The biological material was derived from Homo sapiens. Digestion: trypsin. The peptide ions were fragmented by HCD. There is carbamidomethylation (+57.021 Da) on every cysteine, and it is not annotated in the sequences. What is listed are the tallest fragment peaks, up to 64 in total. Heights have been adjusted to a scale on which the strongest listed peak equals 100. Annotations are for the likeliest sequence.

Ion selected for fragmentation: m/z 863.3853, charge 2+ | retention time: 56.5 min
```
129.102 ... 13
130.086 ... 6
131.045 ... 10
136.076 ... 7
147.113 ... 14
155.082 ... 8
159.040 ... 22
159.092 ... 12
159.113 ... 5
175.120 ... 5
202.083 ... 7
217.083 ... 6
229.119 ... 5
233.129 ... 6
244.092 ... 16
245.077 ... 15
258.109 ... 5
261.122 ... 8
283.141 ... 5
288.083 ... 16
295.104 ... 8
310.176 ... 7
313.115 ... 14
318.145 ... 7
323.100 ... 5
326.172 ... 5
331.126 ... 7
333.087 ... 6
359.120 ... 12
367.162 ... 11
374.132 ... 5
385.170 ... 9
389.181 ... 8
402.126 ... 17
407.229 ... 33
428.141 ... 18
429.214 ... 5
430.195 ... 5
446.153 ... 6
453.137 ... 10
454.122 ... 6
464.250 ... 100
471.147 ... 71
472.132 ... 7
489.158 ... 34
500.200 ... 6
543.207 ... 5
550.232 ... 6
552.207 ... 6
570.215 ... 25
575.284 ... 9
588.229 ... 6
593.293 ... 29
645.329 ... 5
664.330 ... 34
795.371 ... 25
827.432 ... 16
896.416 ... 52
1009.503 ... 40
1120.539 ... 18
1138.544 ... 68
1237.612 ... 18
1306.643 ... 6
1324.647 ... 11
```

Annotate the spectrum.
[(464.250, "y_4"), (471.147, "b_4-H2O"), (1138.544, "y_10"), (896.416, "y_8"), (1009.503, "y_9"), (489.158, "b_4"), (664.330, "y_6"), (407.229, "y_3"), (593.293, "y_5"), (570.215, "b_5-H2O"), (795.371, "y_7"), (159.040, "b_1"), (1237.612, "y_11"), (1120.539, "y_10-H2O"), (402.126, "b_3"), (288.083, "b_2"), (244.092, "EN internal"), (147.113, "y_1"), (313.115, "ENS-H2O internal"), (129.102, "y_1-H2O"), (1324.647, "y_12"), (131.045, "a_1"), (575.284, "y_5-H2O"), (155.082, "GP internal"), (261.122, "PY internal"), (389.181, "y_7-H2O++"), (318.145, "GPY internal"), (310.176, "y_2"), (136.076, "Y immonium"), (331.126, "ENS internal"), (202.083, "NS internal"), (472.132, "b_4-NH3"), (588.229, "b_5"), (1306.643, "y_12-H2O"), (130.086, "y_1-NH3"), (233.129, "PY-CO internal"), (374.132, "a_3"), (258.109, "AEG internal"), (229.119, "VE internal"), (430.195, "ENSV internal")]

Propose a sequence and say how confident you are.
[Carbamyl]-DENSVELTMAEGPYK, high, 99%

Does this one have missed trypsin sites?
There are none.

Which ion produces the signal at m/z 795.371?
m/z: 795.371 | Ion: y_7 | Description: the last 7 residues (MAEGPYK), charge 1+

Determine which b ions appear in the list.
b1, b2, b3, b4 and b5.